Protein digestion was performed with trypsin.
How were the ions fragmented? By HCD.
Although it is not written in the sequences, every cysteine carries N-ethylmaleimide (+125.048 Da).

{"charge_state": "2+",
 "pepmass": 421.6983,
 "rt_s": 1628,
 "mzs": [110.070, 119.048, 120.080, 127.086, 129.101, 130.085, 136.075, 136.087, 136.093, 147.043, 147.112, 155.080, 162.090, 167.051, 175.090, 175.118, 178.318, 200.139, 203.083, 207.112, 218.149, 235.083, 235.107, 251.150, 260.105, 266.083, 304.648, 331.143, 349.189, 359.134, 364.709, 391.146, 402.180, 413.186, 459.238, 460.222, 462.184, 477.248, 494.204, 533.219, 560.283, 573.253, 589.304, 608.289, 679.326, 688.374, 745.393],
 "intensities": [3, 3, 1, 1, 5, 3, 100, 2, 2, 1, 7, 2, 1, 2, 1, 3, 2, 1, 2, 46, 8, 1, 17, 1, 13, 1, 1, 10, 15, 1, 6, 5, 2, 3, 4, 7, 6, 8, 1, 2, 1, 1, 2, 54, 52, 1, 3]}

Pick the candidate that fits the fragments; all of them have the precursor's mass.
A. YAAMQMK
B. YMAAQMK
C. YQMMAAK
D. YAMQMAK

D
Matched fragment ions of the b and y series: 5 for A, 3 for B, 3 for C and 9 for D.

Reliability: 99%
Annotated peaks: 129.10 (y1-H2O) | 130.09 (y1-NH3) | 136.08 (imm(Y)) | 147.11 (y1) | 175.09 (int. AM-CO) | 200.14 (y2-H2O) | 203.08 (int. AM) | 207.11 (a2) | 218.15 (y2) | 235.11 (b2) | 260.11 (int. MQ) | 304.65 (y5²⁺) | 331.14 (int. AMQ) | 349.19 (y3) | 391.15 (int. MQM) | 413.19 (parent-NH3²⁺) | 459.24 (y4-H2O) | 460.22 (y4-NH3) | 462.18 (int. AMQM) | 477.25 (y4) | 494.20 (b4) | 608.29 (y5) | 679.33 (y6)